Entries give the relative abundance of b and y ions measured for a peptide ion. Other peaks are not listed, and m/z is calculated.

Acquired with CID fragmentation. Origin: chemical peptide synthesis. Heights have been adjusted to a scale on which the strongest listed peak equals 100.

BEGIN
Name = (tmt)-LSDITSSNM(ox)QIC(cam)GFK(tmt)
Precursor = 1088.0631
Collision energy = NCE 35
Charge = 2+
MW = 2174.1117
 ProductMz     height assignment
================================
   343.254          6         b1
   376.276         18         y1
   430.286          6         b2
   523.344          4         y2
   545.313         66         b3
   580.366         12         y3
   621.812          1       y8^2
   658.397         18         b4
   740.396         38         y4
   759.445         17         b5
   846.477          8         b6
   853.480         16         y5
   873.424          2      y13^2
   916.940          4      y14^2
   933.509          6         b7
   981.539         10         y6
  1047.552        100         b8
  1128.574          6         y7
  1194.587          5         b9
  1242.617          7         y8
  1322.646          6        b10
  1329.649          7         y9
  1416.681         14        y10
  1435.730         11        b11
  1517.729         15        y11
  1595.761          3        b12
  1630.813         19        y12
  1652.782          1        b13
  1745.840          2        y13
  1799.851         13        b14
  1832.872          4        y14
END

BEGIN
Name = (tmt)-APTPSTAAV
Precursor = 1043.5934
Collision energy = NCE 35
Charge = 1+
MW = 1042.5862
 ProductMz     height assignment
================================
   301.207          6         b1
   361.208          1         y4
   398.260          1         b2
   448.240          1         y5
   499.308         40         b3
   545.293         41         y6
   646.341          2         y7
   683.393         20         b5
   743.393         78         y8
   784.440         38         b6
   855.477         75         b7
   926.514        100         b8
END

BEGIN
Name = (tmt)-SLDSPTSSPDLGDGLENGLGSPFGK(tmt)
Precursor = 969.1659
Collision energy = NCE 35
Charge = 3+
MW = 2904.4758
 ProductMz     height assignment
================================
   339.213          4       y4^2
   376.276          9         y1
   382.729          1       y5^2
   430.286          2         b2
   433.297         15         y2
   467.782          3       y7^2
   496.292          3       y8^2
   545.313         14         b3
   553.314          3       y9^2
   580.366          5         y3
   617.835          3      y10^2
   632.345         16         b4
   674.377          2      y11^2
   677.418        100         y4
   702.888          9      y12^2
   729.398          3         b5
   760.401          3      y13^2
   764.450         22         y5
   788.912         14      y14^2
   821.472         52         y6
   830.446         12         b6
   845.454          9      y15^2
   902.968          5      y16^2
   917.478         24         b7
   934.556         18         y7
   951.494         31      y17^2
   991.577          7         y8
   995.010          7      y18^2
  1004.510         35         b8
  1038.526          7      y19^2
  1089.050          2      y20^2
  1101.562          6         b9
  1105.620         26         y9
  1137.576          6      y21^2
  1216.589         10        b10
  1234.663          8        y10
  1238.606          3      y23^2
  1295.148          7      y24^2
  1329.674         25        b11
  1347.747          1        y11
  1386.695          5        b12
  1404.768          2        y12
  1501.722          7        b13
  1558.743          4        b14
  1576.817          3        y14
  1671.828          7        b15
  1800.870          6        b16
  1914.913          2        b17
  1971.934          1        b18
END

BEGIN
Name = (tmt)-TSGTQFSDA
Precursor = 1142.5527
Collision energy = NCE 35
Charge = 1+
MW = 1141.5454
 ProductMz     height assignment
================================
   331.218          5         b1
   418.250         26         b2
   439.182          2         y4
   475.271         17         b3
   567.241          2         y5
   576.319         42         b4
   704.378        100         b5
   725.310          4         y7
   812.342          4         y8
   851.446         54         b6
   938.478         30         b7
  1053.505         95         b8
END

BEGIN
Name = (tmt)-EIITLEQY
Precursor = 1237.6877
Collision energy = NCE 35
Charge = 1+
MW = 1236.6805
 ProductMz     height assignment
================================
   359.213         15         b1
   472.297         54         b2
   585.381         62         b3
   653.314          3         y5
   686.429         56         b4
   799.513         51         b5
   879.482          5         y7
   928.555        100         b6
  1056.614         64         b7
END

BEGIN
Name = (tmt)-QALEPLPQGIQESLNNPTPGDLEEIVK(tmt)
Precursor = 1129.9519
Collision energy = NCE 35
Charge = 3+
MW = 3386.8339
 ProductMz     height assignment
================================
   358.229          3         b1
   376.276         69         y1
   423.760          8       y5^2
   429.266         14         b2
   475.344         28         y2
   537.816          6       y7^2
   542.350         22         b3
   588.428         19         y3
   614.853         33       y9^2
   665.377          6      y10^2
   671.393         33         b4
   713.903        100      y11^2
   717.471         14         y4
   768.445         14         b5
   770.925         36      y12^2
   827.946         22      y13^2
   846.513         17         y5
   881.529         78         b6
   884.488         19      y14^2
   928.004         33      y15^2
   959.597         42         y6
   978.582         19         b7
   992.525         25      y16^2
  1056.555         50      y17^2
  1074.624          8         y7
  1106.641         53         b8
  1113.097         22      y18^2
  1141.608          6      y19^2
  1163.662          3         b9
  1205.637          6      y20^2
  1228.699         75         y9
  1254.163         31      y21^2
  1276.746         44        b10
  1329.746         31        y10
  1359.232         22      y23^2
  1404.805         22        b11
  1423.753         14      y24^2
  1426.799         89        y11
  1480.295          8      y25^2
  1515.813         22      y26^2
  1533.847         19        b12
  1540.842         19        y12
  1620.879         11        b13
  1733.964          6        b14
  1848.006         17        b15
  1962.049         33        b16
END

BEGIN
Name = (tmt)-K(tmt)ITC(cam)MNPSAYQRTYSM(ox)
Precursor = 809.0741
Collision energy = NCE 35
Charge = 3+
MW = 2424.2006
 ProductMz     height assignment
================================
   350.760          3       b2^2
   401.182          3       y6^2
   481.299          6       b4^2
   546.819         16       b5^2
   587.428          6         b1
   603.841        100       b6^2
   610.274          9      y10^2
   652.367          9       b7^2
   673.297          6         y5
   695.883         22       b8^2
   700.512          6         b2
   731.402         16       b9^2
   801.356          9         y6
   876.963          6      b11^2
   955.013          3      b12^2
   964.419          9         y7
  1005.537          6      b13^2
  1035.456          9         y8
  1087.069         19      b14^2
  1092.631          6         b5
  1122.488          6         y9
  1130.585          6      b15^2
  1206.674         12         b6
  1219.541         19        y10
END

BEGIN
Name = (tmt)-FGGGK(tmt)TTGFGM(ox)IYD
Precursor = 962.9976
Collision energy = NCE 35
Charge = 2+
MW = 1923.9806
 ProductMz     height assignment
================================
   377.239          5         b1
   410.192          1         y3
   434.260          2         b2
   491.282          1         b3
   554.332          4       b7^2
   582.843          3       b8^2
   656.377         20       b9^2
   684.887         23      b10^2
   717.860          3      y11^2
   758.405         62      b11^2
   761.317          3         y6
   774.882          6      y13^2
   814.947         44      b12^2
   818.339          2         y7
   896.479        100      b13^2
   905.561         31         b5
   919.387          6         y8
  1006.609          6         b6
  1107.656          8         b7
  1164.678          5         b8
  1311.746          6         b9
  1368.768          2        b10
  1491.735          1        y12
  1548.757          4        y13
END

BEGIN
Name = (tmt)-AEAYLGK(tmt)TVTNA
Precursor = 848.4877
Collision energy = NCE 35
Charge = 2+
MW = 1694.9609
 ProductMz     height assignment
================================
   301.207          5         b1
   430.250          9         b2
   431.763          1       y6^2
   501.287          9         b3
   516.816          1       y8^2
   596.361         11       b7^2
   598.348          1       y9^2
   633.866          1      y10^2
   646.884         25       b8^2
   664.350         36         b4
   696.419         28       b9^2
   698.388          4      y11^2
   746.942         67      b10^2
   777.434         23         b5
   803.964        100      b11^2
   834.456          6         b6
   862.520          2         y6
   919.541         13         y7
  1032.625         11         y8
  1191.714          2         b7
  1195.688          6         y9
  1266.725          6        y10
  1395.768          5        y11
END

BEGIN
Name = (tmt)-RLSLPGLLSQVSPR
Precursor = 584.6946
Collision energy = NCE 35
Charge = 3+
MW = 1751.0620
 ProductMz     height assignment
================================
   175.119          3         y1
   193.639          2       b1^2
   272.172          8         y2
   293.697          9       b3^2
   350.239         11       b4^2
   359.204         21         y3
   386.271          2         b1
   393.727          2       y7^2
   398.766         11       b5^2
   427.276         34       b6^2
   450.269          1       y8^2
   458.272         38         y4
   483.819         70       b7^2
   499.355          1         b2
   527.306         19      y10^2
   540.361         68       b8^2
   647.906         34      b10^2
   673.363        100         y6
   683.906         11      y13^2
   697.440         16      b11^2
   699.471         20         b4
   740.956         37      b12^2
   786.447         39         y7
   789.482          5      b13^2
   853.546         13         b6
   899.531          5         y8
   956.552         10         y9
   966.630         21         b7
  1053.605         11        y10
  1079.714          6         b8
  1166.746          3         b9
END

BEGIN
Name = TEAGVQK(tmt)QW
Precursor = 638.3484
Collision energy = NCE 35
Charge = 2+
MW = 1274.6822
 ProductMz     height assignment
================================
   205.097          1         y1
   231.098          6         b2
   302.135          6         b3
   333.156         10         y2
   359.156          5         b4
   409.740          3       y4^2
   458.225         20         b5
   459.274          9       y5^2
   472.274         12       b7^2
   487.785          8       y6^2
   523.303        100       y7^2
   536.303         96       b8^2
   586.283         13         b6
   587.825          8       y8^2
   690.414         35         y3
   818.472         61         y4
   917.541          6         y5
   943.541         30         b7
   974.562         12         y6
  1045.599          7         y7
  1071.600          2         b8
END